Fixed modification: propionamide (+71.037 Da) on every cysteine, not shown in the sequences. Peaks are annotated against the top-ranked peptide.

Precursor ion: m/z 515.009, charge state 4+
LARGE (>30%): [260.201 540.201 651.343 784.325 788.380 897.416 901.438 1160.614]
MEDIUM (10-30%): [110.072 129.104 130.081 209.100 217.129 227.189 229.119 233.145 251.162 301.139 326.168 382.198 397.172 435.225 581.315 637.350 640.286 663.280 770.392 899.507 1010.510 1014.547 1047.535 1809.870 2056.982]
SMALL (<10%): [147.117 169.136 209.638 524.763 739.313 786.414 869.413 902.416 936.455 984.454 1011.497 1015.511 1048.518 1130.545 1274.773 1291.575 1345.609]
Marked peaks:
260.201	y2
1047.535	y8
1160.614	y9
637.350	y10++
382.198	b3
784.325	b7
897.416	b8
1010.510	b9
129.104	y1-H2O
435.225	b4-H2O
110.072	Imm-H
Proposed sequence: MLHASEDLLMQHYIDLK
Estimated confidence: 0.90
Modified residues: none | Molecular formula: C91H145N23O27S2 | Calculated monoisotopic mass: 2056.0122 Da | Source protein: Nucleoside diphosphate kinase (LOC127372923, A0A8C4GH80) | Residues: 41-57 | Precursor neutral mass: 2056.007 Da | Order taken from the database: M1-H3, A4-D7, M10-D15, L16-K17

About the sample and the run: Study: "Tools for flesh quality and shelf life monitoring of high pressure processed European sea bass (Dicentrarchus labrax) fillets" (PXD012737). Biological source: Dicentrarchus labrax. Experimental condition: run type: pooled QC. Protein digestion was performed with trypsin. Which instrument? TripleTOF 5600.